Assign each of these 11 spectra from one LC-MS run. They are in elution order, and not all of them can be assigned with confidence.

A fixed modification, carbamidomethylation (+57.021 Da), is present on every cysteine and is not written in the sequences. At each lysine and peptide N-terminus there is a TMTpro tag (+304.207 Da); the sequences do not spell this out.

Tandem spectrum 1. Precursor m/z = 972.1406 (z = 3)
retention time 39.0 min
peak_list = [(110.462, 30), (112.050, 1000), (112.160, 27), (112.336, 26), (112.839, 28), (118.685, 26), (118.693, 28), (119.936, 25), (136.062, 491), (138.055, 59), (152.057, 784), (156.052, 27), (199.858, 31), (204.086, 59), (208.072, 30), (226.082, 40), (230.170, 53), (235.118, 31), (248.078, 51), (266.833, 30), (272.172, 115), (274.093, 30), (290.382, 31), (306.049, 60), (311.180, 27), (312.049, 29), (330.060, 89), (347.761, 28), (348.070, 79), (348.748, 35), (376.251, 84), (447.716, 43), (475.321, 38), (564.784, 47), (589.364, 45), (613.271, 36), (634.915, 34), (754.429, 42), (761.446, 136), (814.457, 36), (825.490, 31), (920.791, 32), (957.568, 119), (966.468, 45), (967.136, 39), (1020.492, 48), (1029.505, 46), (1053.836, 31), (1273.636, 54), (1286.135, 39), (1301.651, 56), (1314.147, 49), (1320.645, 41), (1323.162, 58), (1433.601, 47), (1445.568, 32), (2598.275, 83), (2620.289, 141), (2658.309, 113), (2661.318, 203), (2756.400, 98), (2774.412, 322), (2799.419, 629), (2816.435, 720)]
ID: AVNTAPVPGQTPHDES(+79.97)DRRTEPR
Confidence: 50%
Close rivals: AVNTAPVPGQTPHDESDRRT(+79.97)EPR (confidence 30%); AVNTAPVPGQT(+79.97)PHDESDRRTEPR (confidence 5%)
Matched peaks, taking the likeliest candidate:
y2+: 272.17
b1+: 376.25
b2+: 475.32
b3+: 589.36
y9++: 613.27
b5+: 761.45
y6+: 814.46
b7+: 957.57
p-NH3+++: 966.47

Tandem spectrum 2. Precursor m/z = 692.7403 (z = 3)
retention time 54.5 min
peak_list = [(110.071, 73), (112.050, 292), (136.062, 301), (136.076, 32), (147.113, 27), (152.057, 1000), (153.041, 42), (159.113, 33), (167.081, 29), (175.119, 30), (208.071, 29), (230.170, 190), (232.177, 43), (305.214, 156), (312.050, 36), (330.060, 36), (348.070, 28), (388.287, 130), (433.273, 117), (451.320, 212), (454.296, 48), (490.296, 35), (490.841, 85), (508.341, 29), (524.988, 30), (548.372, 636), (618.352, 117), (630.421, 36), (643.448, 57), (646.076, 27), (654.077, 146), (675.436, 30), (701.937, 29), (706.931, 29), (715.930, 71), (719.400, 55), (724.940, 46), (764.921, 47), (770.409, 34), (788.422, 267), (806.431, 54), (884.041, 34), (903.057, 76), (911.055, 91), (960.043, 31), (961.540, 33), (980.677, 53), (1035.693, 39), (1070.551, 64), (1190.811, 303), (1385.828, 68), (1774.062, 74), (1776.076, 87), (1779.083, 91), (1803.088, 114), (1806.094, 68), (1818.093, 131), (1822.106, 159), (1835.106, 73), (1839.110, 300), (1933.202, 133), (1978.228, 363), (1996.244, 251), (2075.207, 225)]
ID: QGQTS(+79.97)PIKPK
Confidence: 99%
Matched peaks:
cleaved tag: 305.21
b1+: 433.27
y1+: 451.32
b2+: 490.30
y3++: 490.84
y2+: 548.37
b3+: 618.35
y6-H3PO4++: 630.42
internal PIK: 643.45
b8-H3PO4++: 715.93
b4+: 719.40
b8++: 764.92
b5-H3PO4+: 788.42
y3+: 980.68
y5+: 1190.81

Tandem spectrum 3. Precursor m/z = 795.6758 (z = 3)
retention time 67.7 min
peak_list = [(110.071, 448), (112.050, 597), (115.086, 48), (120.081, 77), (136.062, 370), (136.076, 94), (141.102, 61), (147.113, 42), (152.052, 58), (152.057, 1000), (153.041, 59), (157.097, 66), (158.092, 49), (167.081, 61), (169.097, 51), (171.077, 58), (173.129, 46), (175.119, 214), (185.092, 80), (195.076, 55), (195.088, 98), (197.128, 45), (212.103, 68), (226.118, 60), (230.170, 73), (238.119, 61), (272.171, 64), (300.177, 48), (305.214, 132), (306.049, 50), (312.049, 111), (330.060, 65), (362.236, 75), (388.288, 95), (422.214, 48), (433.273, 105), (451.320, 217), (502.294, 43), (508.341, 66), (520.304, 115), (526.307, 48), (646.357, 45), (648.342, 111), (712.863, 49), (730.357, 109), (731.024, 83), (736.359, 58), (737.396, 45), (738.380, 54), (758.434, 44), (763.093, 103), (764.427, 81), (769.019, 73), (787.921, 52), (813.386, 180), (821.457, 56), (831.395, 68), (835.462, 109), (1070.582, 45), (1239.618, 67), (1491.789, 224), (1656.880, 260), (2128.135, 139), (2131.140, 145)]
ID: QSPFATSSEHSS(+79.97)ENGS(+79.97)LR
Confidence: 15%
Close rivals: QSPFATSS(+79.97)EHSS(+79.97)ENGSLR (confidence 10%); QSPFATSS(+79.97)EHS(+79.97)SENGSLR (confidence 10%); QSPFATSSEHS(+79.97)S(+79.97)ENGSLR (confidence 10%)
Matched peaks, taking the likeliest candidate:
imm H: 110.07
imm F: 120.08
y1-NH3+: 158.09
y1+: 175.12
cleaved tag: 305.21
b1+: 433.27
b2-H2O+: 502.29
b2+: 520.30
b4+: 764.43
b13-H3PO4++: 831.40
b5+: 835.46
b9+: 1239.62

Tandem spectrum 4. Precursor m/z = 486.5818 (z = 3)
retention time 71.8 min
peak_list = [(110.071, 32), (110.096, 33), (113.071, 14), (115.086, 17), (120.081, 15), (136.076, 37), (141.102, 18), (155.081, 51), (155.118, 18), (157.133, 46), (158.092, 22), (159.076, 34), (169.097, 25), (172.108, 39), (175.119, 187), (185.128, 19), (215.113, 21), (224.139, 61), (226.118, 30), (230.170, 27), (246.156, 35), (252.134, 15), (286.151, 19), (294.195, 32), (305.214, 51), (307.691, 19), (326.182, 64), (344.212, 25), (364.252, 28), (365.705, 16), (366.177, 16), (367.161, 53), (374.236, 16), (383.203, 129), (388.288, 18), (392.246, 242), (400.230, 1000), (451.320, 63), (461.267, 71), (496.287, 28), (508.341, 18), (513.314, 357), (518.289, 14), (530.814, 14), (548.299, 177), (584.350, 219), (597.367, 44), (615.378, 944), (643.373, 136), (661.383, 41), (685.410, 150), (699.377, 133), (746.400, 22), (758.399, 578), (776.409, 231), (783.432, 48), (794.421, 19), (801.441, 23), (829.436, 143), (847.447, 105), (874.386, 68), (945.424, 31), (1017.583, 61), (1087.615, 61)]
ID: SS(+79.97)SLDALGPAR
Confidence: 60%
Close rivals: SSS(+79.97)LDALGPAR (confidence 40%)
Matched peaks, taking the likeliest candidate:
internal PA-CO: 141.10
internal GP: 155.08
internal AL-CO: 157.13
y1-NH3+: 158.09
internal PA: 169.10
y3++: 172.11
y1+: 175.12
internal AL: 185.13
internal GPA: 226.12
y2+: 246.16
cleaved tag: 305.21
y3-NH3+: 326.18
a1+: 364.25
y4-NH3+: 383.20
b1+: 392.25
y4+: 400.23
b2-H3PO4+: 461.27
y5-NH3+: 496.29
y5+: 513.31
b3-H3PO4+: 548.30
y6+: 584.35
b4-H3PO4+: 661.38
y7+: 699.38
b5-H3PO4+: 776.41
b6-H3PO4+: 847.45
b5+: 874.39
b6+: 945.42

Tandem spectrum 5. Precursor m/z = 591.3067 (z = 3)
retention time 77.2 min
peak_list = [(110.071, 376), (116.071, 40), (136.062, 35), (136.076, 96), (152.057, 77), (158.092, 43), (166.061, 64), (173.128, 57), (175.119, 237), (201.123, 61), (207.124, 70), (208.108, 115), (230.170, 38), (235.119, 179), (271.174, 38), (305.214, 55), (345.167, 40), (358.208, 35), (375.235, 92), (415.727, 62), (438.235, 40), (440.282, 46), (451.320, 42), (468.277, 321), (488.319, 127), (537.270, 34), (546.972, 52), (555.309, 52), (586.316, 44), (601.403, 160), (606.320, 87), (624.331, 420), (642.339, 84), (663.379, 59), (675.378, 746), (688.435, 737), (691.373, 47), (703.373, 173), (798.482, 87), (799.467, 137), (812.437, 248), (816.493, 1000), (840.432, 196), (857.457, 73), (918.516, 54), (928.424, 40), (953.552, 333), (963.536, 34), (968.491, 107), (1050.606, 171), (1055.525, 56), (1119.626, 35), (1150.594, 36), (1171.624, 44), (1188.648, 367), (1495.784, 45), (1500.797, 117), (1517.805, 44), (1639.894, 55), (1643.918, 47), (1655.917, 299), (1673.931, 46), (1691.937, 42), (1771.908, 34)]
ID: YSS(+79.97)PHQSLLSIR
Confidence: 99%
Matched peaks:
imm H: 110.07
imm Y: 136.08
y1-NH3+: 158.09
internal SL-CO: 173.13
y1+: 175.12
internal SL: 201.12
internal PH-CO: 207.12
internal PH: 235.12
y2-NH3+: 271.17
cleaved tag: 305.21
y3-NH3+: 358.21
y3+: 375.24
a1+: 440.28
b1+: 468.28
y4+: 488.32
b7-H3PO4++: 537.27
b2+: 555.31
y5+: 601.40
b3-H3PO4+: 624.33
y6+: 688.44
y7-H2O+: 798.48
y7-NH3+: 799.47
y7+: 816.49
y8+: 953.55
y9+: 1050.61
y10-H3PO4+: 1119.63
p+: 1771.91

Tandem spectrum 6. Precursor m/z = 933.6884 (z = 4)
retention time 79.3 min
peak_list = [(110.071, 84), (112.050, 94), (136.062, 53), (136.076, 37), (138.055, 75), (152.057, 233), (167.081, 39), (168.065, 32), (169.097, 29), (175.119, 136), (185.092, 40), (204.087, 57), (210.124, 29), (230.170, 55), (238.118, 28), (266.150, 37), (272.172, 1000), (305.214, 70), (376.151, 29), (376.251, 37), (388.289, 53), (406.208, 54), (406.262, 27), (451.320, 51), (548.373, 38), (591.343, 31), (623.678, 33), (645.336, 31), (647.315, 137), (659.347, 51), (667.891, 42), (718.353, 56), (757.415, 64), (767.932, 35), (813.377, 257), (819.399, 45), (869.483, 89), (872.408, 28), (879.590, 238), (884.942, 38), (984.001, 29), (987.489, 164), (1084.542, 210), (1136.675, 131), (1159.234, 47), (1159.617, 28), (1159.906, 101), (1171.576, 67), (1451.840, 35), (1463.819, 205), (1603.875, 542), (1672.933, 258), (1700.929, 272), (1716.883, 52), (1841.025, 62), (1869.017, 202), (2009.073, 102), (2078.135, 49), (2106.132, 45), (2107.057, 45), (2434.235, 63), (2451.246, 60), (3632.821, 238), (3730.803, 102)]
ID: AAKPCPTEAS(+79.97)PPAAS(+79.97)PSGDSPPATAPYDPR
Confidence: 95%
Matched peaks:
imm Y: 136.08
internal PS-H2O: 167.08
internal PA: 169.10
y1+: 175.12
internal PS: 185.09
internal PPA: 266.15
y2+: 272.17
cleaved tag: 305.21
internal PYD: 376.15
b1+: 376.25
y5+: 647.32
b7++: 667.89
y6+: 718.35
b9++: 767.93
y7+: 819.40
b3+: 879.59
b13++: 984.00
y9+: 987.49
y10+: 1084.54
b5+: 1136.68
y11+: 1171.58
b8+: 1463.82
b10-H3PO4+: 1603.88
b11-H3PO4+: 1700.93
b13-H3PO4+: 1869.02
b15-H3PO4+: 2107.06

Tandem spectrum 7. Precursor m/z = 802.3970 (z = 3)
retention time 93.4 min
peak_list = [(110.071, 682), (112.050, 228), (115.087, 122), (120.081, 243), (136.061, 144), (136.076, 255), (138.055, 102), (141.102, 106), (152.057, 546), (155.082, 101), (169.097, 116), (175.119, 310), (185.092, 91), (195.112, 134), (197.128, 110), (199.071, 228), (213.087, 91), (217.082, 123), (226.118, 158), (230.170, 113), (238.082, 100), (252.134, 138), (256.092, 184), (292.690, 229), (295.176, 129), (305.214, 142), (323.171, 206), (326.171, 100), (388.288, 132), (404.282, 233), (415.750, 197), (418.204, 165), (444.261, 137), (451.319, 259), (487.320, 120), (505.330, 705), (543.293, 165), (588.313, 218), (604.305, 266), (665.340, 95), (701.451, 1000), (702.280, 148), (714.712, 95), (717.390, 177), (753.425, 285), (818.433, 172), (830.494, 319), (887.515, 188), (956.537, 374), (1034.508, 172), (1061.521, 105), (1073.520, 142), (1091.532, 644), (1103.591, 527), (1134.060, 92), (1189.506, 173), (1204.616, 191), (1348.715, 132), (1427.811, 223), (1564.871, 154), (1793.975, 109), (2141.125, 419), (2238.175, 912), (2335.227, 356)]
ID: VTPVEGSEIGSETLSVS(+79.97)SSR
Confidence: 45%
Close rivals: VTPVEGSEIGSETLSVSSS(+79.97)R (confidence 30%); VTPVEGSEIGSETLSVSS(+79.97)SR (confidence 20%)
Matched peaks, taking the likeliest candidate:
y1+: 175.12
cleaved tag: 305.21
internal PVE: 326.17
b1+: 404.28
y4-H3PO4+: 418.20
b2-H2O+: 487.32
b2+: 505.33
y6-H3PO4+: 604.31
b4+: 701.45
y6+: 702.28
y7-H3PO4+: 717.39
y8-H3PO4+: 818.43
b5+: 830.49
b6+: 887.52
b7-H2O+: 956.54
y10-H3PO4+: 1034.51
y11-H3PO4+: 1091.53
b8+: 1103.59
y11+: 1189.51
y12-H3PO4+: 1204.62

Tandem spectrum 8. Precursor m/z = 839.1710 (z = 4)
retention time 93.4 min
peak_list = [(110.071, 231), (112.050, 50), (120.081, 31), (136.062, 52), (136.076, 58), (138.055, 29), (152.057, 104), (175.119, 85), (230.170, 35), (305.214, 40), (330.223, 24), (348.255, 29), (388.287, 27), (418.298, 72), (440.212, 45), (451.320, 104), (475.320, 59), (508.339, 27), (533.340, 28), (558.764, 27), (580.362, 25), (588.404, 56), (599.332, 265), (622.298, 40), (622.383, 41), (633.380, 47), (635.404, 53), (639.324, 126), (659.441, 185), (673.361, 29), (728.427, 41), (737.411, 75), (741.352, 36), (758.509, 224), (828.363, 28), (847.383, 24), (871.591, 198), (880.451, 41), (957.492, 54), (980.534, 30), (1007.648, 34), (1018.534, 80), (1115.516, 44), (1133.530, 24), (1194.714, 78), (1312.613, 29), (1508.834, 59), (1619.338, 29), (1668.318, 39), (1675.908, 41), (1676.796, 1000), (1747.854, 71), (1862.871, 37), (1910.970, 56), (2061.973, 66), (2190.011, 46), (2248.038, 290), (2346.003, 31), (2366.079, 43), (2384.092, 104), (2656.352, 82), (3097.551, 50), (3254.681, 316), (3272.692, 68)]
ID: LGIAVIHGEAQDAESDLVDGRHS(+79.97)PPMVR
Confidence: 99%
Matched peaks:
imm H: 110.07
y1+: 175.12
cleaved tag: 305.21
b1+: 418.30
b2+: 475.32
b8++: 533.34
y9++: 558.76
b3+: 588.40
y5+: 599.33
b10++: 633.38
b4+: 659.44
y12-H3PO4++: 673.36
b5+: 758.51
y22+++: 828.36
b6+: 871.59
y9-H3PO4+: 1018.53
b9+: 1194.71
b12+: 1508.83
y16-H3PO4+: 1747.85
y17-H3PO4+: 1862.87
b16+: 1910.97
y19-H3PO4+: 2061.97
y21-H3PO4+: 2248.04
y21+: 2346.00

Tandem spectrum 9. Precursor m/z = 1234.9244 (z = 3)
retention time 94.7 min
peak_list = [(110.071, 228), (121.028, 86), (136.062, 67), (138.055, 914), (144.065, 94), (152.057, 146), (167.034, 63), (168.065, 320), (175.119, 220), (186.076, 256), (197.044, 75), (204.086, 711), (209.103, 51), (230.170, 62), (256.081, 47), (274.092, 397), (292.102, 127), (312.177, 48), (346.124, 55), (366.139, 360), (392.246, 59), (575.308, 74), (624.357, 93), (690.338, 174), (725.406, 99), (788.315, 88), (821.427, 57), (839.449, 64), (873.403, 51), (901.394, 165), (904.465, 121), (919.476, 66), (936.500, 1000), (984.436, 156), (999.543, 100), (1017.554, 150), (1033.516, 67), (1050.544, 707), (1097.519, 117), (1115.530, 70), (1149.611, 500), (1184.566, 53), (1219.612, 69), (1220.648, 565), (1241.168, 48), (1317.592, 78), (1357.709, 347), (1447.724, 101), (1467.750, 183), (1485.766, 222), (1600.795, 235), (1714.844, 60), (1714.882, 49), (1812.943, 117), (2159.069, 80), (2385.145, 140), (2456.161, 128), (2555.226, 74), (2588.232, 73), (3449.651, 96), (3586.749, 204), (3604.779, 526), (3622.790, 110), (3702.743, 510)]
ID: SNS(+79.97)DITISDIDTEDVLDQHAVNPNTGAALHR
Confidence: 90%
Close rivals: S(+79.97)NSDITISDIDTEDVLDQHAVNPNTGAALHR (confidence 5%)
Matched peaks, taking the likeliest candidate:
imm H: 110.07
y1+: 175.12
internal HA: 209.10
y2+: 312.18
internal DTE: 346.12
b1+: 392.25
y11++: 575.31
y6+: 624.36
b4-H3PO4+: 690.34
y7+: 725.41
b4+: 788.32
y8+: 839.45
a5+: 873.40
b5+: 901.39
b6-H3PO4+: 904.47
y9-NH3+: 919.48
y9+: 936.50
b6-H2O+: 984.44
b7-H3PO4+: 1017.55
y10-NH3+: 1033.52
y10+: 1050.54
b7-H2O+: 1097.52
b7+: 1115.53
y11+: 1149.61
b9-H3PO4+: 1219.61
y12+: 1220.65
b9+: 1317.59
y13+: 1357.71
b11-H3PO4+: 1447.72
y14-H2O+: 1467.75
y14+: 1485.77
y15+: 1600.80
y17+: 1812.94
b19-H3PO4+: 2385.15
b20-H3PO4+: 2456.16
b21-H3PO4+: 2555.23
y24+: 2588.23
p+: 3702.74

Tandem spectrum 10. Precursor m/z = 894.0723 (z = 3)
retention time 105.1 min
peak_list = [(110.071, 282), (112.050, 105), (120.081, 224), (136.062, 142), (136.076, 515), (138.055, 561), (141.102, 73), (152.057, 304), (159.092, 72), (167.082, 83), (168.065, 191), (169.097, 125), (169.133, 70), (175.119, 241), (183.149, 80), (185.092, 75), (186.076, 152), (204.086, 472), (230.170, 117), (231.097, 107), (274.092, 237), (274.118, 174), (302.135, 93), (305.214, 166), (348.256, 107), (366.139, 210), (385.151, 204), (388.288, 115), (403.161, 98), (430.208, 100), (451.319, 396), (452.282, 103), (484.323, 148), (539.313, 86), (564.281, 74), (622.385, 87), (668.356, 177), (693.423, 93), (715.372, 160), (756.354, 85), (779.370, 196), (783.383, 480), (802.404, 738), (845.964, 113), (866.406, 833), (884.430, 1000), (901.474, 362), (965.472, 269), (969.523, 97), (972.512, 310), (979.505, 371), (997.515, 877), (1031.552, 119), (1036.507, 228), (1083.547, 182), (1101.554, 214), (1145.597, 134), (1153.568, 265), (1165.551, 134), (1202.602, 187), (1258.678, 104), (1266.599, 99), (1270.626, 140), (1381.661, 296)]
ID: FSEDTLSS(+79.97)YTEAVSSQEM(+15.99)LR
Confidence: 65%
Close rivals: FSEDTLS(+79.97)SYTEAVSSQEM(+15.99)LR (confidence 20%); FSEDTLSSY(+79.97)TEAVSSQEM(+15.99)LR (confidence 5%)
Matched peaks, taking the likeliest candidate:
imm F: 120.08
imm Y: 136.08
y1+: 175.12
internal TE: 231.10
internal TEA: 302.14
cleaved tag: 305.21
b1+: 452.28
b2+: 539.31
y4+: 564.28
b3+: 668.36
y6-CH4SO+: 715.37
y6+: 779.37
b4+: 783.38
y7-CH4SO+: 802.40
y7+: 866.41
b5+: 884.43
y8-CH4SO+: 901.47
y8+: 965.47
a6+: 969.52
y9-CH4SO+: 972.51
b6-H2O+: 979.51
b6+: 997.52
y9+: 1036.51
y10-CH4SO+: 1101.55
b8-H3PO4+: 1153.57
y10+: 1165.55
y11-CH4SO+: 1202.60
y11+: 1266.60

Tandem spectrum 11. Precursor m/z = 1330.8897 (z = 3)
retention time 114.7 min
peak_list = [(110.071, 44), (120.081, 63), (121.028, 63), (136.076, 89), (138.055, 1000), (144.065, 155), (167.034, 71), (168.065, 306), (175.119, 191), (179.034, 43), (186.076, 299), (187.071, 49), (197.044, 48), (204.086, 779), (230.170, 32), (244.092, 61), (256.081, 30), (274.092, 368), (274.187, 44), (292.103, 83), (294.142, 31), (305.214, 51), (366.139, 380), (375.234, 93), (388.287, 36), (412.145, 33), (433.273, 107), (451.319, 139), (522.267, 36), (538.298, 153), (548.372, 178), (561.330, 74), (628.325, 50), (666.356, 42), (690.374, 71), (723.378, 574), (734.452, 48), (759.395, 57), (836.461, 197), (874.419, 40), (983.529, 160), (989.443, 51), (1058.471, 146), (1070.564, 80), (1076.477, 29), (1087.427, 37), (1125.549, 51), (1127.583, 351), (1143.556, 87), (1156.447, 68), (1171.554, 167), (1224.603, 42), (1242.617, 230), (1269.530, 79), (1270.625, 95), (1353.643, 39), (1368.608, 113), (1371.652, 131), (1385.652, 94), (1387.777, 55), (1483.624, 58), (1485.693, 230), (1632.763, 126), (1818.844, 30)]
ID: QQES(+79.97)DDS(+79.97)LVDYGEGGEGQFNEDGSFIGQYTVR
Confidence: 98%
Matched peaks:
imm F: 120.08
imm Y: 136.08
y1+: 175.12
internal GE: 187.07
internal NE: 244.09
y2+: 274.19
cleaved tag: 305.21
y3+: 375.23
b1+: 433.27
y4+: 538.30
b2+: 561.33
y5+: 666.36
b3+: 690.37
y6+: 723.38
b4-H3PO4+: 759.40
y7+: 836.46
b5-H3PO4+: 874.42
y8+: 983.53
b6-H3PO4+: 989.44
y9+: 1070.56
b6+: 1087.43
y10+: 1127.58
b7-H3PO4+: 1156.45
y11-H2O+: 1224.60
y11+: 1242.62
b8-H3PO4+: 1269.53
y12-H2O+: 1353.64
b9-H3PO4+: 1368.61
y12+: 1371.65
b10-H3PO4+: 1483.62
y13+: 1485.69
y14+: 1632.76

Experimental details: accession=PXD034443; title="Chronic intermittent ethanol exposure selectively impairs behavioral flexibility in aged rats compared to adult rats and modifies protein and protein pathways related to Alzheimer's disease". The sample analysed here came from Rattus norvegicus. Sample conditions: material: hippocampus; time: young adult (8 weeks old at start); extract: phosphopeptide enrichment; tmt mix: ethanol gavage and water gavage rats; fraction: 10. Proteolytic enzyme: trypsin. Analysis was carried out on Q Exactive HF.